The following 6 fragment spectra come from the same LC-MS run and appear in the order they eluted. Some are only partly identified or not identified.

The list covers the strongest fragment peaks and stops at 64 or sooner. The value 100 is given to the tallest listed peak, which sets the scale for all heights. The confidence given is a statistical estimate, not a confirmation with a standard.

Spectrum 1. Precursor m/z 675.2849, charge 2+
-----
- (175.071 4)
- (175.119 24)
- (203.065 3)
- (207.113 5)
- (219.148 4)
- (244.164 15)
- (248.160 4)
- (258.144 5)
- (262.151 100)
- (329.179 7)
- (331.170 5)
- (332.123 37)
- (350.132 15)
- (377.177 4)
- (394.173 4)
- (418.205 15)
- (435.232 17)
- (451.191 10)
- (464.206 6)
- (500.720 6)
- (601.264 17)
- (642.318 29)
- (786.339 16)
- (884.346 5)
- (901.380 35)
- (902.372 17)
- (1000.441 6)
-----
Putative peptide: DSFVDNAHSN[+0.9840]SR [0.99]
Ions assigned:
-----
- (175.071 4) (a2)
- (175.119 24) (y1)
- (203.065 3) (b2)
- (207.113 5) (n/a)
- (219.148 4) (n/a)
- (244.164 15) (n/a)
- (248.160 4) (n/a)
- (258.144 5) (n/a)
- (262.151 100) (y2)
- (329.179 7) (n/a)
- (331.170 5) (n/a)
- (332.123 37) (b3-H2O)
- (350.132 15) (b3)
- (377.177 4) (y3)
- (394.173 4) (n/a)
- (418.205 15) (n/a)
- (435.232 17) (n/a)
- (451.191 10) (y8++)
- (464.206 6) (y4)
- (500.720 6) (y9++)
- (601.264 17) (y5)
- (642.318 29) (n/a)
- (786.339 16) (y7)
- (884.346 5) (y8-NH3)
- (901.380 35) (y8)
- (902.372 17) (n/a)
- (1000.441 6) (y9)
-----

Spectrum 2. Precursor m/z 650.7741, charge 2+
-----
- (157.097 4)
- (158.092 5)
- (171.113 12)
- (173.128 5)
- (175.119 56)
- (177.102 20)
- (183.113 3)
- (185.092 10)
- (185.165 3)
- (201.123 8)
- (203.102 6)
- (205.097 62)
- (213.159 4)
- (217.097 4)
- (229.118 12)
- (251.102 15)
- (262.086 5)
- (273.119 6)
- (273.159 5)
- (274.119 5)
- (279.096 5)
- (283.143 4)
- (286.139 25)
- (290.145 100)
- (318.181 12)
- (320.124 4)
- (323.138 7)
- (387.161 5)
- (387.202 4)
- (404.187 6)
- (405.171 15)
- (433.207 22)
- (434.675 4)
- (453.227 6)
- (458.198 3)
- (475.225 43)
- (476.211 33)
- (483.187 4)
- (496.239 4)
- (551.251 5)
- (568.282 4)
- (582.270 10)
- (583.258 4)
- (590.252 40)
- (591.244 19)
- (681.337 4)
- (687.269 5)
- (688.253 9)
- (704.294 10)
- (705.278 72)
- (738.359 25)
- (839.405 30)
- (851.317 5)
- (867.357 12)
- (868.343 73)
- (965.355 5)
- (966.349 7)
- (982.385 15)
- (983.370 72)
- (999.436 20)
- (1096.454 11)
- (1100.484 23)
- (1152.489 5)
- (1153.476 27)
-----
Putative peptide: FGLDYN[+0.9840]DANDR [0.55]; or FGLDYNDAN[+0.9840]DR [0.40]
The peaks do not settle the modification site.
Ions assigned (top candidate):
-----
- (157.097 4) (n/a)
- (158.092 5) (y1-NH3)
- (171.113 12) (internal GL)
- (173.128 5) (n/a)
- (175.119 56) (y1)
- (177.102 20) (a2)
- (183.113 3) (n/a)
- (185.092 10) (n/a)
- (185.165 3) (n/a)
- (201.123 8) (internal LD-CO)
- (203.102 6) (n/a)
- (205.097 62) (b2)
- (213.159 4) (n/a)
- (217.097 4) (n/a)
- (229.118 12) (internal LD)
- (251.102 15) (internal DY-CO)
- (262.086 5) (n/a)
- (273.119 6) (y2-NH3)
- (273.159 5) (n/a)
- (274.119 5) (n/a)
- (279.096 5) (internal DY)
- (283.143 4) (n/a)
- (286.139 25) (internal GLD)
- (290.145 100) (y2)
- (318.181 12) (b3)
- (320.124 4) (n/a)
- (323.138 7) (n/a)
- (387.161 5) (y3-NH3)
- (387.202 4) (n/a)
- (404.187 6) (y3)
- (405.171 15) (n/a)
- (433.207 22) (b4)
- (434.675 4) (y7++)
- (453.227 6) (n/a)
- (458.198 3) (y4-NH3)
- (475.225 43) (y4)
- (476.211 33) (n/a)
- (483.187 4) (y8-H2O++)
- (496.239 4) (n/a)
- (551.251 5) (n/a)
- (568.282 4) (n/a)
- (582.270 10) (n/a)
- (583.258 4) (n/a)
- (590.252 40) (y5)
- (591.244 19) (n/a)
- (681.337 4) (n/a)
- (687.269 5) (y6-H2O)
- (688.253 9) (y6-NH3)
- (704.294 10) (n/a)
- (705.278 72) (y6)
- (738.359 25) (n/a)
- (839.405 30) (n/a)
- (851.317 5) (y7-NH3)
- (867.357 12) (n/a)
- (868.343 73) (y7)
- (965.355 5) (y8-H2O)
- (966.349 7) (y8-NH3)
- (982.385 15) (n/a)
- (983.370 72) (y8)
- (999.436 20) (n/a)
- (1096.454 11) (y9)
- (1100.484 23) (n/a)
- (1152.489 5) (n/a)
- (1153.476 27) (y10)
-----

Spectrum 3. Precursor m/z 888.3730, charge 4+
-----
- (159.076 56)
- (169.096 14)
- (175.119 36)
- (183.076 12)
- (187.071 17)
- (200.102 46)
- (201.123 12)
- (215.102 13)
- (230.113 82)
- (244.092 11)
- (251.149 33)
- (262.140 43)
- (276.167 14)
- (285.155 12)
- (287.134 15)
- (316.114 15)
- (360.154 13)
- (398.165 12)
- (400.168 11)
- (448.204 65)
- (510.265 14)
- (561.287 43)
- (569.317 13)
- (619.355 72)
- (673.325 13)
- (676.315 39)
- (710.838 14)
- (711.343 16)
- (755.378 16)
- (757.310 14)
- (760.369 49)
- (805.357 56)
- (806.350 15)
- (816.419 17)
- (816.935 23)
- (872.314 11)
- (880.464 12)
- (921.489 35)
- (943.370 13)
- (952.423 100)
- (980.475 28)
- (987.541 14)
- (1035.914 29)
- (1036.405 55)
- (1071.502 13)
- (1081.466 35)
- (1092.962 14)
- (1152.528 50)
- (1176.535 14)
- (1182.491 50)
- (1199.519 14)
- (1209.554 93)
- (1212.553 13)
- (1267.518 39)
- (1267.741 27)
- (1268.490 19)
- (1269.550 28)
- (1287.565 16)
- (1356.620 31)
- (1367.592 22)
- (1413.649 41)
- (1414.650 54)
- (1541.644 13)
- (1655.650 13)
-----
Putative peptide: AQSEGGDDEPAAADARPSDDDIVDAEFEDLGEDK selected as M+1 [0.60]; or another sequence or form [0.40]
Ions assigned:
-----
- (159.076 56) (n/a)
- (169.096 14) (n/a)
- (175.119 36) (n/a)
- (183.076 12) (b2-NH3)
- (187.071 17) (n/a)
- (200.102 46) (b2)
- (201.123 12) (n/a)
- (215.102 13) (n/a)
- (230.113 82) (n/a)
- (244.092 11) (internal EGG)
- (251.149 33) (n/a)
- (262.140 43) (y2)
- (276.167 14) (n/a)
- (285.155 12) (n/a)
- (287.134 15) (b3)
- (316.114 15) (internal DAE)
- (360.154 13) (n/a)
- (398.165 12) (b4-H2O)
- (400.168 11) (n/a)
- (448.204 65) (y4)
- (510.265 14) (n/a)
- (561.287 43) (y5)
- (569.317 13) (n/a)
- (619.355 72) (n/a)
- (673.325 13) (n/a)
- (676.315 39) (y6)
- (710.838 14) (n/a)
- (711.343 16) (n/a)
- (755.378 16) (n/a)
- (757.310 14) (n/a)
- (760.369 49) (n/a)
- (805.357 56) (y7)
- (806.350 15) (n/a)
- (816.419 17) (n/a)
- (816.935 23) (n/a)
- (872.314 11) (n/a)
- (880.464 12) (n/a)
- (921.489 35) (n/a)
- (943.370 13) (n/a)
- (952.423 100) (y8)
- (980.475 28) (n/a)
- (987.541 14) (n/a)
- (1035.914 29) (b21++)
- (1036.405 55) (n/a)
- (1071.502 13) (n/a)
- (1081.466 35) (y9)
- (1092.962 14) (n/a)
- (1152.528 50) (n/a)
- (1176.535 14) (n/a)
- (1182.491 50) (n/a)
- (1199.519 14) (n/a)
- (1209.554 93) (n/a)
- (1212.553 13) (n/a)
- (1267.518 39) (n/a)
- (1267.741 27) (n/a)
- (1268.490 19) (n/a)
- (1269.550 28) (n/a)
- (1287.565 16) (n/a)
- (1356.620 31) (n/a)
- (1367.592 22) (n/a)
- (1413.649 41) (n/a)
- (1414.650 54) (n/a)
- (1541.644 13) (b16)
- (1655.650 13) (n/a)
-----

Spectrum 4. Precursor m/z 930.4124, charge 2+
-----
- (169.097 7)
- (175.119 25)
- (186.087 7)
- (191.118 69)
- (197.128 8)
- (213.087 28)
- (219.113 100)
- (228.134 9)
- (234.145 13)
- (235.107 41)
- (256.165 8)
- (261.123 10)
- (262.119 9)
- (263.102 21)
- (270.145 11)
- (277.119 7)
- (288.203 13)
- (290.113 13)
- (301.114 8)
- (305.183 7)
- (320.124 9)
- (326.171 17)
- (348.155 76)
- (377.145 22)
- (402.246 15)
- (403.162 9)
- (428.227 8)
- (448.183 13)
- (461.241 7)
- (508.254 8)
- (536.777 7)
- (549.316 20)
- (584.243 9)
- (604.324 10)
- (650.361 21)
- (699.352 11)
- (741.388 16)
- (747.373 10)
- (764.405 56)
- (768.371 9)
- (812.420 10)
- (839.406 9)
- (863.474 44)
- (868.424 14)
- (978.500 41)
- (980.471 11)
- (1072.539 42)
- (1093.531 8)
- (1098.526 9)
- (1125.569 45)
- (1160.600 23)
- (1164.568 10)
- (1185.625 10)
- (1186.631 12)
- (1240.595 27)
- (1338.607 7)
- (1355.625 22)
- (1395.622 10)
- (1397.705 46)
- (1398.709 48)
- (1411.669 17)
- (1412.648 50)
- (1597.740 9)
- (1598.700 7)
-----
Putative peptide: DFGGAGN[+0.9840]DFDVNTFNLR [0.99]
Ions assigned:
-----
- (169.097 7) (n/a)
- (175.119 25) (y1)
- (186.087 7) (internal GGA)
- (191.118 69) (n/a)
- (197.128 8) (n/a)
- (213.087 28) (n/a)
- (219.113 100) (n/a)
- (228.134 9) (internal NL)
- (234.145 13) (n/a)
- (235.107 41) (a2)
- (256.165 8) (n/a)
- (261.123 10) (n/a)
- (262.119 9) (internal FN)
- (263.102 21) (b2)
- (270.145 11) (n/a)
- (277.119 7) (n/a)
- (288.203 13) (y2)
- (290.113 13) (n/a)
- (301.114 8) (internal GAGN[+0.9840])
- (305.183 7) (n/a)
- (320.124 9) (b3)
- (326.171 17) (n/a)
- (348.155 76) (n/a)
- (377.145 22) (b4)
- (402.246 15) (y3)
- (403.162 9) (n/a)
- (428.227 8) (n/a)
- (448.183 13) (b5)
- (461.241 7) (n/a)
- (508.254 8) (n/a)
- (536.777 7) (n/a)
- (549.316 20) (y4)
- (584.243 9) (n/a)
- (604.324 10) (n/a)
- (650.361 21) (y5)
- (699.352 11) (n/a)
- (741.388 16) (n/a)
- (747.373 10) (y6-NH3)
- (764.405 56) (y6)
- (768.371 9) (n/a)
- (812.420 10) (n/a)
- (839.406 9) (n/a)
- (863.474 44) (y7)
- (868.424 14) (n/a)
- (978.500 41) (y8)
- (980.471 11) (n/a)
- (1072.539 42) (n/a)
- (1093.531 8) (n/a)
- (1098.526 9) (n/a)
- (1125.569 45) (y9)
- (1160.600 23) (n/a)
- (1164.568 10) (n/a)
- (1185.625 10) (n/a)
- (1186.631 12) (n/a)
- (1240.595 27) (y10)
- (1338.607 7) (y11-NH3)
- (1355.625 22) (y11)
- (1395.622 10) (y12-NH3)
- (1397.705 46) (n/a)
- (1398.709 48) (n/a)
- (1411.669 17) (n/a)
- (1412.648 50) (y12)
- (1597.740 9) (n/a)
- (1598.700 7) (n/a)
-----

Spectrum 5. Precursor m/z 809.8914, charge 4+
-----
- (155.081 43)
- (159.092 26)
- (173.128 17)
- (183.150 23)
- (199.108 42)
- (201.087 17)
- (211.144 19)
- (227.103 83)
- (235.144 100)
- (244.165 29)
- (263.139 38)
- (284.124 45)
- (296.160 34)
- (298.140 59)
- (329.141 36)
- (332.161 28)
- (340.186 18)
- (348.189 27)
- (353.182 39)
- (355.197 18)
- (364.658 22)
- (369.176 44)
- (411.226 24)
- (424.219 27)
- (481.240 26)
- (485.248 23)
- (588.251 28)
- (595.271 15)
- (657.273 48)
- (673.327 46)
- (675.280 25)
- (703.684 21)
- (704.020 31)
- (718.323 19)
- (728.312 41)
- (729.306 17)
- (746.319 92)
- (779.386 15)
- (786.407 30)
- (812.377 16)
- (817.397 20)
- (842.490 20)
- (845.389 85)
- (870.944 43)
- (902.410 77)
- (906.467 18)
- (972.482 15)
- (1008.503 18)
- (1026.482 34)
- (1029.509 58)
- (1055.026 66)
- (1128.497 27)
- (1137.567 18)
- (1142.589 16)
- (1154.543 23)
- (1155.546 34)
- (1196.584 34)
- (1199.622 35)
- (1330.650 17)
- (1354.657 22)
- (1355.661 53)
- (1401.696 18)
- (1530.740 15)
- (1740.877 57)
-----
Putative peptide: AHGN[-17.0265]GPASAVGPEPEAAPIEAMGLGWLSTHGSGK [0.65]; or another sequence or form [0.35]
Ions assigned:
-----
- (155.081 43) (internal GP)
- (159.092 26) (imm(W))
- (173.128 17) (n/a)
- (183.150 23) (internal PI-CO)
- (199.108 42) (internal PE-CO)
- (201.087 17) (internal EA)
- (211.144 19) (internal PI)
- (227.103 83) (internal PE)
- (235.144 100) (n/a)
- (244.165 29) (n/a)
- (263.139 38) (n/a)
- (284.124 45) (internal GPE)
- (296.160 34) (n/a)
- (298.140 59) (internal PEA)
- (329.141 36) (b8-H2O++)
- (332.161 28) (n/a)
- (340.186 18) (internal PIE)
- (348.189 27) (y4)
- (353.182 39) (n/a)
- (355.197 18) (n/a)
- (364.658 22) (b9-H2O++)
- (369.176 44) (internal PEAA)
- (411.226 24) (internal APIE)
- (424.219 27) (n/a)
- (481.240 26) (n/a)
- (485.248 23) (y5)
- (588.251 28) (b7)
- (595.271 15) (internal PEPEAA)
- (657.273 48) (b8-H2O)
- (673.327 46) (y7)
- (675.280 25) (b8)
- (703.684 21) (y21+++)
- (704.020 31) (y21+++ 13C)
- (718.323 19) (a9)
- (728.312 41) (b9-H2O)
- (729.306 17) (b9-NH3)
- (746.319 92) (b9)
- (779.386 15) (n/a)
- (786.407 30) (y8)
- (812.377 16) (n/a)
- (817.397 20) (a10)
- (842.490 20) (n/a)
- (845.389 85) (b10)
- (870.944 43) (y17++)
- (902.410 77) (b11)
- (906.467 18) (y18++)
- (972.482 15) (y9)
- (1008.503 18) (n/a)
- (1026.482 34) (n/a)
- (1029.509 58) (y10)
- (1055.026 66) (y21++)
- (1128.497 27) (b13)
- (1137.567 18) (n/a)
- (1142.589 16) (y11)
- (1154.543 23) (n/a)
- (1155.546 34) (n/a)
- (1196.584 34) (y24++)
- (1199.622 35) (y12)
- (1330.650 17) (y13)
- (1354.657 22) (n/a)
- (1355.661 53) (n/a)
- (1401.696 18) (y14)
- (1530.740 15) (y15)
- (1740.877 57) (y17)
-----

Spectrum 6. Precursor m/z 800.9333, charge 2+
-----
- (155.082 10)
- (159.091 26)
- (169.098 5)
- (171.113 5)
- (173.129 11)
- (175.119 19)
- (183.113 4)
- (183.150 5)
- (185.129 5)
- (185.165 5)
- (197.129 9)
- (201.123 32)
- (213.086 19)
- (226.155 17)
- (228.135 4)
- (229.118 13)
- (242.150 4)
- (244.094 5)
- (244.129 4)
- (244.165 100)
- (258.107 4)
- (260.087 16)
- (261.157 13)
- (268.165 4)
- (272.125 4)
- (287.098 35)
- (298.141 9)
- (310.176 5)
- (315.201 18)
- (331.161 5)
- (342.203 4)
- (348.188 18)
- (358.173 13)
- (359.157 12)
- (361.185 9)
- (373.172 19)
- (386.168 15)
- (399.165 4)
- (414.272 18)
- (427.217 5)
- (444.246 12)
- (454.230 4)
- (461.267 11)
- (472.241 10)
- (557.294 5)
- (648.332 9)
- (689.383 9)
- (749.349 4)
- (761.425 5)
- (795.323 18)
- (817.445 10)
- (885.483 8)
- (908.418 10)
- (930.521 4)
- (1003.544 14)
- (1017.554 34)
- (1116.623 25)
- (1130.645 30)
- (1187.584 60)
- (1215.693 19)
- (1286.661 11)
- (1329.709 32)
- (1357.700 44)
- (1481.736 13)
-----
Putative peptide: DGNVVIELLPDVAPK + a sodium ion in place of a proton (+21.982 Da) (site open) [0.90]
Ions assigned:
-----
- (155.082 10) (n/a)
- (159.091 26) (n/a)
- (169.098 5) (n/a)
- (171.113 5) (n/a)
- (173.129 11) (n/a)
- (175.119 19) (n/a)
- (183.113 4) (n/a)
- (183.150 5) (n/a)
- (185.129 5) (n/a)
- (185.165 5) (n/a)
- (197.129 9) (n/a)
- (201.123 32) (n/a)
- (213.086 19) (n/a)
- (226.155 17) (y2-H2O)
- (228.135 4) (n/a)
- (229.118 13) (n/a)
- (242.150 4) (n/a)
- (244.094 5) (n/a)
- (244.129 4) (n/a)
- (244.165 100) (y2)
- (258.107 4) (n/a)
- (260.087 16) (n/a)
- (261.157 13) (n/a)
- (268.165 4) (internal VAP)
- (272.125 4) (n/a)
- (287.098 35) (b3)
- (298.141 9) (n/a)
- (310.176 5) (n/a)
- (315.201 18) (y3)
- (331.161 5) (n/a)
- (342.203 4) (internal VIE)
- (348.188 18) (n/a)
- (358.173 13) (a4)
- (359.157 12) (n/a)
- (361.185 9) (n/a)
- (373.172 19) (n/a)
- (386.168 15) (b4)
- (399.165 4) (n/a)
- (414.272 18) (y4)
- (427.217 5) (n/a)
- (444.246 12) (n/a)
- (454.230 4) (n/a)
- (461.267 11) (n/a)
- (472.241 10) (n/a)
- (557.294 5) (n/a)
- (648.332 9) (y6)
- (689.383 9) (n/a)
- (749.349 4) (n/a)
- (761.425 5) (y7)
- (795.323 18) (n/a)
- (817.445 10) (n/a)
- (885.483 8) (n/a)
- (908.418 10) (n/a)
- (930.521 4) (n/a)
- (1003.544 14) (y9)
- (1017.554 34) (n/a)
- (1116.623 25) (y10)
- (1130.645 30) (n/a)
- (1187.584 60) (b11)
- (1215.693 19) (y11)
- (1286.661 11) (b12)
- (1329.709 32) (a13)
- (1357.700 44) (b13)
- (1481.736 13) (n/a)
-----

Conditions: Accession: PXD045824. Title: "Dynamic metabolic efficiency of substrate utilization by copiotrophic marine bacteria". Organisms in this study: Alteromonas macleodii and Ruegeria pomeroyi DSS-3. Experimental condition: strain: DSS-3; material: cells; medium: acetate. Enzyme: trypsin. Which instrument? Orbitrap Fusion.